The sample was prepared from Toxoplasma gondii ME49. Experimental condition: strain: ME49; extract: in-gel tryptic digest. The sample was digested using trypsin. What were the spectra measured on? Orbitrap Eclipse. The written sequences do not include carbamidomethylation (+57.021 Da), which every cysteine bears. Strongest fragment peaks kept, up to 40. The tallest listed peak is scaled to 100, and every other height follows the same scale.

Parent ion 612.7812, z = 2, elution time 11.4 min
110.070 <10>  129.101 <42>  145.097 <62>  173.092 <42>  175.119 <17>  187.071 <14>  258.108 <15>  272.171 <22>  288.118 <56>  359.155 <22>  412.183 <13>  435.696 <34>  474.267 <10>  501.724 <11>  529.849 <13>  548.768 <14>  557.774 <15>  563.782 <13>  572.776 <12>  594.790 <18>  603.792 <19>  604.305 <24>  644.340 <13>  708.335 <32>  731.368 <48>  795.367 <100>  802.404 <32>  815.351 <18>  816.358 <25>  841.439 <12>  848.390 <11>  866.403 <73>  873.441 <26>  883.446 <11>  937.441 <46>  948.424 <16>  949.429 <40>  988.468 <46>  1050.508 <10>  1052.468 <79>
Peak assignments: y1 at 175.119, y2 at 272.171, y4 at 474.267, y6 at 708.335, y7 at 795.367, y8 at 866.403, y9 at 937.441, y10 at 1052.468, b2 at 173.092, b3 at 288.118, b4 at 359.155, y6-CH4SO at 644.340, y7-CH4SO at 731.368, y8-CH4SO at 802.404, y8-H2O at 848.390, y9-CH4SO at 873.441, y10-CH4SO at 988.468, b5-H2O at 412.183, a2 at 145.097, internal AD at 187.071, internal ADA at 258.108
ID: TADAASSM[+15.9949]TTPR
Confidence: 0.99
Cleavages seen: 8 of 11
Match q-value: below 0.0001
Source protein: Myb family DNA-binding domain-containing protein (TGME49_275480, S8GDA5)
Observed mass: 1223.548 Da